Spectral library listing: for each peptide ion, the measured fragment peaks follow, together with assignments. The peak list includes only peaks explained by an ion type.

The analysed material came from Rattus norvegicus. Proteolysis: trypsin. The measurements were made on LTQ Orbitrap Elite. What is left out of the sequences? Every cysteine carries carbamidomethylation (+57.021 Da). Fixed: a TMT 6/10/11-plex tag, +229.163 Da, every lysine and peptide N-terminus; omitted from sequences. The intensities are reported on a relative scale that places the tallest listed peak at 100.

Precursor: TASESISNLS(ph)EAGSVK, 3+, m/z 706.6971
	102.055:13 Imm-E
	230.170:100 intact tag
	331.218:6 b1
	376.276:56 y1
	475.346:8 y2
	562.381:8 y3
	618.330:12 b4
	619.397:25 y4
	687.350:11 b5-H2O
	690.433:14 y5
	790.447:11 a6
	818.444:18 b6
	887.475:9 b7-H2O
	905.473:10 b7
Certainty: 95%

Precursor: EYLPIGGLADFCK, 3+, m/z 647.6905
	120.081:23 Imm-F
	133.044:3 Imm-C(cam)
	143.118:6 int IG-CO
	171.113:3 int IG
	183.149:10 int LP-CO
	187.072:2 int AD
	211.145:4 int LP
	228.134:5 int IGG
	230.170:19 intact tag
	235.107:7 int DF-CO
	263.103:2 int DF
	268.166:7 int PIG
	268.658:2 y2(2+)
	300.156:3 int LAD
	325.187:5 int PIGG
	331.219:2 a1
	359.213:12 b1
	376.276:29 y1
	494.281:7 a2
	522.276:41 b2
	536.306:51 y2
	607.365:11 a3
	617.352:2 b3-H2O
	635.360:100 b3
	683.375:28 y3
	732.414:7 b4
	780.388:2 y4-H2O
	798.402:34 y4
	817.501:4 a5
	845.498:12 b5
	851.425:2 y5-H2O
	869.438:18 y5
	902.518:10 b6
	931.549:4 a7
	959.540:43 b7
	982.528:2 y6
	1072.626:2 b8
	1078.548:2 y8-H2O
	1096.570:5 y8
	1258.693:3 b10
Certainty: 99%

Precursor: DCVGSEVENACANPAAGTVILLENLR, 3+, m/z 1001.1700
	102.055:24 Imm-E
	133.043:26 Imm-C(cam)
	175.119:28 y1
	230.170:63 intact tag
	240.134:18 int PAA
	346.117:20 int NAC
	402.246:20 y3
	531.287:15 y4
	576.301:12 a3
	604.295:23 b3
	644.372:23 y5
	661.318:21 b4
	748.352:19 b5
	757.456:27 y6
	870.540:40 y7
	877.392:100 b6
	976.460:60 b7
	1070.661:14 y9
	1105.502:44 b8
	1127.677:60 y10
	1198.716:48 y11
	1219.544:32 b9
	1269.754:16 y12
	1290.580:26 b10
	1366.804:90 y13
Certainty: 99%

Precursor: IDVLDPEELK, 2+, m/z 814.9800
	227.103:4 int PE
	230.170:85 intact tag
	315.260:20 a1
	343.255:14 b1
	356.147:6 int PEE
	376.276:37 y1
	458.281:67 b2
	489.359:13 y2
	529.360:9 a3
	557.351:31 b3
	618.401:10 y3
	670.435:22 b4
	785.461:88 b5
	844.498:100 y5
	1072.615:11 y7
Certainty: 99%